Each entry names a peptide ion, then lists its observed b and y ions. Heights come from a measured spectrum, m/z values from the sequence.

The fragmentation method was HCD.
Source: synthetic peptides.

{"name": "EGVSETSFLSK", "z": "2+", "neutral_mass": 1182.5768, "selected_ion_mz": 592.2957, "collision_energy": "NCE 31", "ions": [[147.113,43,"y1"],[187.071,51,"b2"],[234.145,43,"y2"],[286.140,14,"b3"],[347.229,24,"y3"],[373.172,3,"b4"],[449.729,4,"y8 2+"],[494.297,13,"y4"],[499.264,5,"y9 2+"],[581.329,29,"y5"],[682.377,78,"y6"],[811.420,38,"y7"],[898.452,100,"y8"],[997.520,7,"y9"],[1054.542,6,"y10"]]}

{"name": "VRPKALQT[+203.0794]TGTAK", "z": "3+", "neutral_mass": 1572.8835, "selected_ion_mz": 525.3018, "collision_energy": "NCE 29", "ions": [[147.113,50,"y1"],[218.150,50,"y2"],[256.177,100,"b2"],[333.227,21,"b6 2+"],[376.219,38,"y4"],[477.267,33,"y5"],[481.325,12,"b4"],[552.362,33,"b5"],[665.446,11,"b6"],[781.394,43,"y6"],[793.504,16,"b7"]]}

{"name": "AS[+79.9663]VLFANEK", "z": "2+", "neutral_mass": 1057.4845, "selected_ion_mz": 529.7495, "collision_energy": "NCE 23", "ions": [[147.113,4,"y1"],[239.043,11,"b2"],[276.155,3,"y2"],[338.111,6,"b3"],[361.198,6,"y6 2+"],[390.198,12,"y3"],[410.732,5,"y7 2+"],[451.195,12,"b4"],[461.235,42,"y4"],[494.231,2,"y8 2+"],[598.264,3,"b5"],[608.304,100,"y5"],[721.388,81,"y6"],[820.456,19,"y7"],[987.455,3,"y8"]]}